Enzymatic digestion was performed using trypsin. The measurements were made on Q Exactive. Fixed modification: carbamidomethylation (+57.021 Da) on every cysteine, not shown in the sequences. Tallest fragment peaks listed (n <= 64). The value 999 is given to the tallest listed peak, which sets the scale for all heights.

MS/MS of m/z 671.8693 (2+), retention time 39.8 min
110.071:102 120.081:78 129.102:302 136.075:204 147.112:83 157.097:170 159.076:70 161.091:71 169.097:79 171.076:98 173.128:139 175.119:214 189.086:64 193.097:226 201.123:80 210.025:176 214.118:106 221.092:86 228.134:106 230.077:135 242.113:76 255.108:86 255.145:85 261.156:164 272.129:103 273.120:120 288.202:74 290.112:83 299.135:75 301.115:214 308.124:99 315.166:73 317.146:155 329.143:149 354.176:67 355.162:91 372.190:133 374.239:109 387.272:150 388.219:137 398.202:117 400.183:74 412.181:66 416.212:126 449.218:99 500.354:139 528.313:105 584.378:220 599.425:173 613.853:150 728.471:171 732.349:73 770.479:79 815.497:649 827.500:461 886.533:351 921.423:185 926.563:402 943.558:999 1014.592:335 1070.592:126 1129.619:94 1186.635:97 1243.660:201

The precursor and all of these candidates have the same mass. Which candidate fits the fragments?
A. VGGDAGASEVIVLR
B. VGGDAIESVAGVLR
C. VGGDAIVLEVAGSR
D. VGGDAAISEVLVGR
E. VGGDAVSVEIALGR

Answer A: VGGDAGASEVIVLR. The counts of b and y ions that match are 17 for A, 12 for B, 10 for C, 10 for D and 10 for E.

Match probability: 99%
Marked peaks:
129.102,a2
157.097,b2
159.076,internal AS
175.119,y1
214.118,b3
230.077,internal GGD
288.202,y2
301.115,internal GGDA
329.143,b4
372.190,a5
387.272,y3
400.183,b5
500.354,y4
599.425,y5
728.471,y6
815.497,y7
886.533,y8
943.558,y9
1014.592,y10
1129.619,y11
1186.635,y12
1243.660,y13